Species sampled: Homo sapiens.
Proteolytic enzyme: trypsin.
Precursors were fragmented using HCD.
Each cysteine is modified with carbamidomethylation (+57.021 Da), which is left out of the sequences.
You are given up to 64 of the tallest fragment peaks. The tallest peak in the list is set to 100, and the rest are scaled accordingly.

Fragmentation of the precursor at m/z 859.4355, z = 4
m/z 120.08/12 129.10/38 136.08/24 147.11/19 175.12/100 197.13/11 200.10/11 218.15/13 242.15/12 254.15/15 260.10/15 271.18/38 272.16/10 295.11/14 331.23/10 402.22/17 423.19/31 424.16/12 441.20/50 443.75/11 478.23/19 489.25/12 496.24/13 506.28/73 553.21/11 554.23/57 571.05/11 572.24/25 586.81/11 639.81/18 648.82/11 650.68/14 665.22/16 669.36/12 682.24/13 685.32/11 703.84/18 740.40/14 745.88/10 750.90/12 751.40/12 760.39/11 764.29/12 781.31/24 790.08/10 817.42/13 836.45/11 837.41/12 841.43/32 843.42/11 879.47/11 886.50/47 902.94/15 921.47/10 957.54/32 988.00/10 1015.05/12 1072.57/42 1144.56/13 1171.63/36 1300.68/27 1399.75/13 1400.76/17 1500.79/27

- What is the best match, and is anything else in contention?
  [Carbamyl]-NHEEEVKGLQAQIASSGLTVEVDAPKSQDLAK - 90%

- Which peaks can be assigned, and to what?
  147.11 (y1), 218.15 (y2), 331.23 (y3), 886.50 (y8), 443.75 (y8²⁺), 957.54 (y9), 1072.57 (y10), 1171.63 (y11), 1300.68 (y12), 1399.75 (y13), 1500.79 (y14), 750.90 (y14²⁺), 879.47 (y17²⁺), 1015.05 (y20²⁺), 295.11 (b2), 424.16 (b3), 553.21 (b4), 682.24 (b5), 781.31 (b6), 639.81 (b11²⁺), 703.84 (b12²⁺), 760.39 (b13²⁺), 129.10 (y1-H2O), 665.22 (b5-NH3), 764.29 (b6-NH3), 902.94 (b17-NH3²⁺), 254.15 (internal-IAS-H2O), 272.16 (internal-IAS), 669.36 (internal-PKSQDL), 751.40 (y14²⁺+i), 1400.76 (y13+i)

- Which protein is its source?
  Keratin, type I cytoskeletal 18 (KRT18, P05783), residues 216 to 247.